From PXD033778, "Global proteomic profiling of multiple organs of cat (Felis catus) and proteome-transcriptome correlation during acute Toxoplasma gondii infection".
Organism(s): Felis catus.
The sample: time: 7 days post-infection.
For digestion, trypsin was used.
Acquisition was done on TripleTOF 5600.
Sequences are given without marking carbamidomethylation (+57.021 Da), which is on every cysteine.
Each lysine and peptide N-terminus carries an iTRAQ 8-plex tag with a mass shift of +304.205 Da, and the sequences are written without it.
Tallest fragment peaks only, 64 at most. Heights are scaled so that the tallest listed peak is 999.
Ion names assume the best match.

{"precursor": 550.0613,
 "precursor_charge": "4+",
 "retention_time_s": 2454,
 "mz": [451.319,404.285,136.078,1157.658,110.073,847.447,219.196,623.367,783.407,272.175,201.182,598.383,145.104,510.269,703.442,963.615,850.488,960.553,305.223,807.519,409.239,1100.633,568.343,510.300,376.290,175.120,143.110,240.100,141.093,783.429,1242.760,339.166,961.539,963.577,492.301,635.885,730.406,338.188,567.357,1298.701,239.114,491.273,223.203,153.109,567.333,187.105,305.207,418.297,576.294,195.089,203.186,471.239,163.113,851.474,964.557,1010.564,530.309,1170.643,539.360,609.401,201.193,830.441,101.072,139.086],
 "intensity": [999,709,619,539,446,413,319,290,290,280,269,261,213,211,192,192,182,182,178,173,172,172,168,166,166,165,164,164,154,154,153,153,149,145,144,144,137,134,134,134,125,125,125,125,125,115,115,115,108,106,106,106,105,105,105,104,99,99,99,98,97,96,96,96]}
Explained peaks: {"y1": 175.120, "y2": 272.175, "y3": 409.239, "y4": 510.269, "y5": 623.367, "y7": 847.447, "y8": 960.553, "y9 2+": 530.309, "b1": 404.285, "b2": 567.357, "b4": 783.429, "b6": 1010.564, "y7-NH3": 830.441, "y10-NH3": 1170.643, "y11-NH3": 1298.701, "a1": 376.290, "a2": 539.360, "immonium Q": 101.072, "immonium H": 110.073, "immonium Y": 136.078}
Peptide call: VYTDVQQVLSHLTHPR
Posterior probability: 90%
Modifications: only the fixed ones | Theoretical neutral mass: 2196.1958 Da | Share of listed intensity explained: 37% | Bonds covered: 12 of 15 | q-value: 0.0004 | Protein match: Tubulin--tyrosine ligase-like protein 12 SET-like domain-containing protein (TTLL12, A0ABI7ZRJ5) | Protein's organism: Felis catus | Measured neutral mass: 2196.216 Da